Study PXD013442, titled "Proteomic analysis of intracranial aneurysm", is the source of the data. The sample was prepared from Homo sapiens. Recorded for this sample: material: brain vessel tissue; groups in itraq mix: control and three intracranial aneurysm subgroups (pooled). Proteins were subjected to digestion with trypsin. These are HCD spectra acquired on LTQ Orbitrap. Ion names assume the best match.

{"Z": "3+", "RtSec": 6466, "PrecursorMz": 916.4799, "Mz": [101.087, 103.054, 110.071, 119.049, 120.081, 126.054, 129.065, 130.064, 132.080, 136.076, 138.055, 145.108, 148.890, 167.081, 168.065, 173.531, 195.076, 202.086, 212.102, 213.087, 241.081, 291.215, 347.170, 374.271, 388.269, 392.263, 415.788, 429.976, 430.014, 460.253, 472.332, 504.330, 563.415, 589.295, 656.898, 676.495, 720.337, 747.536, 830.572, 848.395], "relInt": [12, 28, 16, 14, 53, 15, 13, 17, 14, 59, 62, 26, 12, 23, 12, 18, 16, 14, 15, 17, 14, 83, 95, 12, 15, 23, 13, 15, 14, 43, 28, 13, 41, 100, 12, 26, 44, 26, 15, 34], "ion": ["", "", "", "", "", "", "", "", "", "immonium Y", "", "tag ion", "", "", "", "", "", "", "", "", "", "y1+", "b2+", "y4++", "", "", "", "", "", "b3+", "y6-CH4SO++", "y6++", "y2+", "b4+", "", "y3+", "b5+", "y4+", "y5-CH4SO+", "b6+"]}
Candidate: [iTRAQ4plex]-SDLEMQYETLQEELM[Oxidation]ALK[iTRAQ4plex]K[iTRAQ4plex]
Est. probability: 99%
Modified residues: an iTRAQ 4-plex tag on the N-terminus, oxidation on M15, an iTRAQ 4-plex tag on K18 and an iTRAQ 4-plex tag on K19; Formula: C111[13C]9H199N26[15N]3O39S2; Theoretical neutral mass: 2746.4134 Da; Share of listed intensity explained: 57%; Protein match: Keratin, type I cytoskeletal 9 (KRT9, P35527); Location: 272-290; Organism: Homo sapiens; Measured neutral mass: 2746.418 Da; Stretches of unproven order: S1-D2, Y7-E13, L14-M15